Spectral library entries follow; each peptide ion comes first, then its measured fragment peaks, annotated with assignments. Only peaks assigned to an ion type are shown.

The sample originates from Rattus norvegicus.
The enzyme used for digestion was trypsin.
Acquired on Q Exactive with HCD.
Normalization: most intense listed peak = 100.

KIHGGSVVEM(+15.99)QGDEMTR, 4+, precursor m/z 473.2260
m/z 158.092 (23) (y(1)-NH3)
m/z 175.119 (100) (y(1))
m/z 276.167 (43) (y(2))
m/z 389.725 (20) (b(8)++)
m/z 407.206 (50) (y(3))
m/z 518.232 (29) (y(4)-H2O)
m/z 536.247 (72) (y(4))
m/z 651.277 (54) (y(5))
m/z 679.394 (36) (b(7))
m/z 708.294 (65) (y(6))
m/z 778.446 (18) (b(8))
m/z 819.318 (26) (y(7)-NH3)
Estimated confidence: very high

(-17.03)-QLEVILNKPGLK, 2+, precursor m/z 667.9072
m/z 147.113 (22) (y(1))
m/z 197.128 (21) (a(2))
m/z 199.181 (14) (internal-IL-CO)
m/z 201.124 (24) (internal-EV-CO)
m/z 225.124 (31) (b(2))
m/z 227.176 (11) (internal-IL)
m/z 229.119 (16) (internal-EV)
m/z 317.219 (13) (y(3))
m/z 326.172 (12) (a(3))
m/z 354.166 (86) (b(3))
m/z 414.271 (68) (y(4))
m/z 425.239 (35) (a(4))
m/z 441.792 (10) (y(8)++)
m/z 453.234 (70) (b(4))
m/z 542.365 (15) (y(5))
m/z 566.320 (17) (b(5))
m/z 656.412 (31) (y(6))
m/z 769.493 (100) (y(7))
m/z 882.579 (71) (y(8))
m/z 981.643 (11) (y(9))
Estimated confidence: very high

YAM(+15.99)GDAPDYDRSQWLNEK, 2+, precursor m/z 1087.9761
m/z 205.065 (21) (internal-M(+15.99)G)
m/z 207.113 (22) (a(2))
m/z 235.109 (29) (b(2))
m/z 258.146 (30) (y(2)-H2O)
m/z 276.156 (36) (y(2))
m/z 320.092 (31) (internal-M(+15.99)GD)
m/z 373.170 (37) (y(3)-NH3)
m/z 382.145 (25) (b(3))
m/z 390.198 (100) (y(3))
m/z 391.129 (21) (internal-AM(+15.99)GD)
m/z 503.280 (48) (y(4))
m/z 554.191 (46) (b(5))
m/z 561.230 (47) (b(6)-CH4SO)
m/z 597.235 (21) (a(6))
m/z 625.230 (32) (b(6))
m/z 689.360 (22) (y(5))
m/z 811.381 (31) (y(13)++)
m/z 1055.973 (98) (p-CH4SO++)
m/z 1060.553 (41) (y(8))
m/z 1338.637 (47) (y(10))
m/z 1533.708 (35) (y(12)-NH3)
m/z 1550.723 (100) (y(12))
m/z 1621.761 (47) (y(13))
m/z 1672.662 (20) (b(14))
Estimated confidence: very high

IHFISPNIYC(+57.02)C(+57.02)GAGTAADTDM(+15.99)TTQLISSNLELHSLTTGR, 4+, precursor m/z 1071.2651
m/z 175.119 (13) (y(1))
m/z 212.103 (23) (internal-PN)
m/z 251.150 (49) (b(2))
m/z 289.097 (13) (internal-C(+57.02)GA)
m/z 398.218 (62) (b(3))
m/z 434.236 (25) (y(4))
m/z 511.303 (23) (b(4))
m/z 547.320 (14) (y(5))
m/z 580.324 (19) (b(5)-H2O)
m/z 598.336 (33) (b(5))
m/z 634.351 (46) (y(6))
m/z 707.865 (17) (y(13)++)
m/z 764.416 (15) (y(14)++)
m/z 771.410 (47) (y(7))
m/z 809.433 (59) (b(7))
m/z 884.500 (29) (y(8))
m/z 894.525 (13) (a(8))
m/z 922.517 (100) (b(8))
m/z 1013.534 (25) (y(9))
m/z 1085.577 (54) (b(9))
m/z 1167.589 (20) (y(21)++)
m/z 1225.100 (20) (y(22)++)
m/z 1225.600 (34) (y(22)++ 13C)
m/z 1245.609 (25) (b(10))
m/z 1260.621 (38) (y(23)++)
m/z 1296.135 (20) (y(24)++)
m/z 1296.633 (35) (y(24)++ 13C)
m/z 1327.704 (23) (y(12))
m/z 1375.174 (26) (y(26)++)
m/z 1375.673 (50) (y(26)++ 13C)
m/z 1405.646 (13) (b(11))
m/z 1414.726 (92) (y(13))
m/z 1527.806 (40) (y(14))
m/z 1533.691 (19) (b(13))
m/z 1590.724 (15) (b(14))
m/z 1640.887 (21) (y(15))
Estimated confidence: very high